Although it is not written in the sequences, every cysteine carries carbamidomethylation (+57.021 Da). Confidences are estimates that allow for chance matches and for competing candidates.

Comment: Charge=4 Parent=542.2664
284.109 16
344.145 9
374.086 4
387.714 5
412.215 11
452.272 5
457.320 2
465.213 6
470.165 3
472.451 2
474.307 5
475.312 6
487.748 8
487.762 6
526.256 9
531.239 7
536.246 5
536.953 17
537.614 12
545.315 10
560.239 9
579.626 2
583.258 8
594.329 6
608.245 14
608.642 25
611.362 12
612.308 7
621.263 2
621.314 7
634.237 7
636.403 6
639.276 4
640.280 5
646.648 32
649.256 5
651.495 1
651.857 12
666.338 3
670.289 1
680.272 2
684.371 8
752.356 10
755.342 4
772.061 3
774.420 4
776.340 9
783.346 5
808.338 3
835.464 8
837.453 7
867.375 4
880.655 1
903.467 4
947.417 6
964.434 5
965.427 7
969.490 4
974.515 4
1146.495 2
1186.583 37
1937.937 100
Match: DIDSEHLGIPDAEYHSIVR (confident)
Formula: C94H144N26O33
Theoretical neutral mass: 2165.0389 Da
Precursor error: -1.1 ppm
Backbone bonds with an ion: 9 of 18
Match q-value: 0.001
Measured neutral mass: 2165.036 Da
Specificity: one end was not made by the enzyme
Annotation:
mz,ion
474.31,y4
611.36,y5
774.42,y6
387.71,y6++
903.47,y7
974.52,y8
487.76,y8++
1186.58,y10
1937.94,y17
969.49,y17++
646.65,y17+++
344.15,b3
867.38,b8
594.33,y5-NH3

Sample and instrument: Source species: Arabidopsis thaliana. Experimental condition: material: flower buds; genotype: pPCNA1-PCNA1-TagRFP expressing; treatment: pull-down with RFP-Trap; extract: formaldehyde cross-linked RFP-Trap immunoprecipitate. The protease here was trypsin. Spectra were acquired on timsTOF Pro 2.